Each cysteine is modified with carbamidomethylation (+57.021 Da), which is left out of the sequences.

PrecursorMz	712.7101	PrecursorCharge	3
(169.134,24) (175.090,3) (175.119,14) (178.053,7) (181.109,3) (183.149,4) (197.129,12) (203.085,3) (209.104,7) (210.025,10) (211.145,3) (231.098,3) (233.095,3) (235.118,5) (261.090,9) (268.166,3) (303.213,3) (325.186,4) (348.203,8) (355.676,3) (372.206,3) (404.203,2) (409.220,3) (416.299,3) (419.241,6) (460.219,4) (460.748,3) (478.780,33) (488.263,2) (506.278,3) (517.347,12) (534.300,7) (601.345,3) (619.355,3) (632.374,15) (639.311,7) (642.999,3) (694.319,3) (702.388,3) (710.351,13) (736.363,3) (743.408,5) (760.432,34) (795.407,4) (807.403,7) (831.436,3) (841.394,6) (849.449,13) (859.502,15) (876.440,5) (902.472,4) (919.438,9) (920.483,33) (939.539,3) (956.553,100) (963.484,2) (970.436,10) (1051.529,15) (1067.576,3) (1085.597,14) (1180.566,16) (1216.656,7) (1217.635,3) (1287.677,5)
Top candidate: LPHASLTEAMEPVQDTLKR (99%)
Modified residues: none; Calculated monoisotopic mass: 2135.1045 Da; Mass error: +1.9 ppm; Cleavages seen: 16 of 18; Protein: Uncharacterized protein (LtaPh_3522600, A0A640KTP1); Location: 174-192; Observed mass: 2135.108 Da
Fragment annotation: 169.134 (internal-PV-28), 175.090 (internal-AM-28), 175.119 (y1), 181.109 (internal-HA-28), 183.149 (a2), 197.129 (internal-PV), 203.085 (internal-AM), 209.104 (internal-HA), 211.145 (b2), 231.098 (internal-TE), 233.095 (internal-ME-28), 235.118 (internal-PH), 261.090 (internal-ME), 303.213 (y2), 325.186 (internal-PVQ), 348.203 (b3), 372.206 (y6-17(2+)), 409.220 (internal-HASL), 416.299 (y3), 419.241 (b4), 460.748 (b9(2+)), 478.780 (y8(2+)), 488.263 (b5-18), 506.278 (b5), 517.347 (y4), 534.300 (y9-18(2+)), 601.345 (b6-18), 619.355 (b6), 632.374 (y5), 639.311 (b12(2+)), 702.388 (b7-18), 743.408 (y6-17), 760.432 (y6), 831.436 (b8-18), 849.449 (b8), 859.502 (y7), 902.472 (b9-18), 920.483 (b9), 956.553 (y8), 963.484 (y17(2+)), 1051.529 (b10), 1067.576 (y9-18), 1085.597 (y9), 1180.566 (b11), 1287.677 (y11)

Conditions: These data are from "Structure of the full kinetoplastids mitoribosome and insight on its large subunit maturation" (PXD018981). The study's record names Leishmania tarentolae and Trypanosoma cruzi cruzi. The sample was digested using trypsin. Note that the instrument was Q Exactive.